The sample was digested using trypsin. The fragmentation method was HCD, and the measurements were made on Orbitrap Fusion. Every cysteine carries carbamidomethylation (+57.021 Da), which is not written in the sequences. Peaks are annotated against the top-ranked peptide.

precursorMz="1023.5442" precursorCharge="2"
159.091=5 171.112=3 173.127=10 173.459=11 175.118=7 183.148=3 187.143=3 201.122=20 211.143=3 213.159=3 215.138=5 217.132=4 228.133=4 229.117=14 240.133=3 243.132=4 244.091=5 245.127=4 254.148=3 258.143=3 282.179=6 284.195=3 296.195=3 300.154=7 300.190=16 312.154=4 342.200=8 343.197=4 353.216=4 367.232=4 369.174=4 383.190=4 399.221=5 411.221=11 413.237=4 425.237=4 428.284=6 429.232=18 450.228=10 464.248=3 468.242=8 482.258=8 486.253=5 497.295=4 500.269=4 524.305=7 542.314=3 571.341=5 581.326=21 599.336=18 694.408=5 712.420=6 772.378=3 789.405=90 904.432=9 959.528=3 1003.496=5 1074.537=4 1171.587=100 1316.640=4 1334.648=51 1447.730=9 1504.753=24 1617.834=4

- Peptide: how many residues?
  19 residues in total.

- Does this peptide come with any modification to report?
  No, there is none to report.

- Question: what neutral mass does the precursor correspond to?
  That works out to 2045.074 Da: (m/z − 1.00728) × 2.

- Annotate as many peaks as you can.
  175.118 y(1) +R, 450.228 y(4) +STS, 789.405 y(7) +PLE, 904.432 y(8) +D, 1003.496 y(9) +V, 1074.537 y(10) +A, 1171.587 y(11) +P, 1334.648 y(12) +Y, 1447.730 y(13) +I, 1504.753 y(14) +G, 1617.834 y(15) +L, 201.122 b(2) +SI, 300.190 b(3) +V, 429.232 b(4) +E, 542.314 b(5) +L, 599.336 b(6) +G, 712.420 b(7) +I, 772.378 y(7)-NH3, 1316.640 y(12)-H2O, 282.179 b(3)-H2O, 411.221 b(4)-H2O, 524.305 b(5)-H2O, 581.326 b(6)-H2O, 694.408 b(7)-H2O, 173.127 a(2), 571.341 a(6), 171.112 internal-LG, 183.148 internal-PL-CO, 211.143 internal-PL, 213.159 internal-IV, 215.138 internal-EL-CO, 229.117 internal-VE, 243.132 internal-EL, 284.195 internal-LGI, 300.154 internal-ELG, 312.154 internal-VDP, 342.200 internal-IVE, 383.190 internal-PAVD, 399.221 internal-VELG, 413.237 internal-ELGI, 425.237 internal-VDPL

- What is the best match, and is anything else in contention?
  {"SIVELGIYPAVDPLESTSR": 0.99}

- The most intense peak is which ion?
  It is y(11) at m/z 1171.587: the last 11 residues (PAVDPLESTSR), charge 1+.

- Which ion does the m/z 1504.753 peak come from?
  It is y(14) at m/z 1504.753: the last 14 residues (GIYPAVDPLESTSR), charge 1+.